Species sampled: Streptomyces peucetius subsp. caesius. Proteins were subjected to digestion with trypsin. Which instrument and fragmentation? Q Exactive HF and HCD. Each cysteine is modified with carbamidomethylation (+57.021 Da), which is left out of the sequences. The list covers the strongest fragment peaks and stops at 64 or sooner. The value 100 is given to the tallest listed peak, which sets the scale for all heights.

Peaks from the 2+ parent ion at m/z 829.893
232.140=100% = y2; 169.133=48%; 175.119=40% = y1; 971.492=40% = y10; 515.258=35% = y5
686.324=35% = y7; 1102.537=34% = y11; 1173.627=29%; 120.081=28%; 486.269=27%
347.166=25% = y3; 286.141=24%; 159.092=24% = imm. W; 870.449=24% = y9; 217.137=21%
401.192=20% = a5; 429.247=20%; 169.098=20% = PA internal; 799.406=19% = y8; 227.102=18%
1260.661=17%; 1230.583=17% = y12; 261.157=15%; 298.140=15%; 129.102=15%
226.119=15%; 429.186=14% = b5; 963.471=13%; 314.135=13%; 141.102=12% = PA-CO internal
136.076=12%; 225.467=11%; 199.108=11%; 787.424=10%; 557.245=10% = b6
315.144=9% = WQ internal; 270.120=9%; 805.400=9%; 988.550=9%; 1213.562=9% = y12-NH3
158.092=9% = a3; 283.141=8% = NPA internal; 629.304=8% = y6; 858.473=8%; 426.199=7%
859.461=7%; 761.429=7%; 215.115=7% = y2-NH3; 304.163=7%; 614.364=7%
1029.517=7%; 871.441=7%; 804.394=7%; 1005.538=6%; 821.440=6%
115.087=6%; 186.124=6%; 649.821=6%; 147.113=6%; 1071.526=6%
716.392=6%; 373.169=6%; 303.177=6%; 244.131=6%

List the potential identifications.
AGGGWQMTALGNPAN[+0.9840]GR
Confidence in the match: high
Not ruled out: none

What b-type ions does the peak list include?
b5 and b6.

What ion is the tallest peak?
The ion y2 accounts for m/z 232.140: the last 2 residues (GR), charge 1+.